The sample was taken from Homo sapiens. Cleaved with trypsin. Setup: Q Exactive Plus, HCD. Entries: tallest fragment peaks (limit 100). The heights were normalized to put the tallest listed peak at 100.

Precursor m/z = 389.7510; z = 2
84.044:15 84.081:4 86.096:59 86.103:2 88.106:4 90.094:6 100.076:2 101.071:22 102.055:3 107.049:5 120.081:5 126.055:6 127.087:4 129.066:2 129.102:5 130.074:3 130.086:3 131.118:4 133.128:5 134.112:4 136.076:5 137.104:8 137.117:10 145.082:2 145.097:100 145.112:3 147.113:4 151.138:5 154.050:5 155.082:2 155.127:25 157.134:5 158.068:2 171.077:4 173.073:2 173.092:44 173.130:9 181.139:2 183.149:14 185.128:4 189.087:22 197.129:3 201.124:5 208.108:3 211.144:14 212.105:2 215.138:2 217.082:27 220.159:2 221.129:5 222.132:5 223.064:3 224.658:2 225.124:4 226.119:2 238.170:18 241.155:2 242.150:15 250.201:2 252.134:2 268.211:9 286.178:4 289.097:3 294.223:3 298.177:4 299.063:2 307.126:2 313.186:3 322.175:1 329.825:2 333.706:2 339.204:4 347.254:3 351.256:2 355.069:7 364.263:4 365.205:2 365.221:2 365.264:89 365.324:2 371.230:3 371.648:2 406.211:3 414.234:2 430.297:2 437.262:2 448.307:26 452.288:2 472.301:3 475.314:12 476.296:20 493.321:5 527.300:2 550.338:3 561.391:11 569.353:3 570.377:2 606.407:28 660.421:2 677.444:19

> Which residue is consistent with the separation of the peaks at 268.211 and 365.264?
Gap: 97.053 | Match: proline (P) | Residue mass: 97.053

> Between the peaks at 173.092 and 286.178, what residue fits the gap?
A gap of 113.086 fits leucine or isoleucine (L/I), residue mass 113.084.

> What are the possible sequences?
  TALQPLK(+8): 99%

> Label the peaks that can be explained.
155.127	y1
268.211	y2
365.264	y3
493.321	y4
606.407	y5
677.444	y6
173.092	b2
286.178	b3
414.234	b4
137.117	y1-H2O
250.201	y2-H2O
347.254	y3-H2O
475.314	y4-H2O
476.296	y4-NH3
660.421	y6-NH3
155.082	b2-H2O
145.097	a2
157.134	int. AL-CO
183.149	int. PL-CO
185.128	int. AL
211.144	int. PL
226.119	int. QP
242.150	int. LQ
313.186	int. ALQ
339.204	int. LQP
452.288	int. LQPL
84.044	Q-NH3 immonium
86.096	L/I immonium
101.071	Q immonium

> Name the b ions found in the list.
b2, b3 and b4.

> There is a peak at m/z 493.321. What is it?
The ion y4 accounts for m/z 493.321: the last 4 residues (QPLK), charge 1+.

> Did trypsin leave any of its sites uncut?
Zero.

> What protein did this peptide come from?
CD276 antigen (CD276, Q5ZPR3), residues 515 to 521.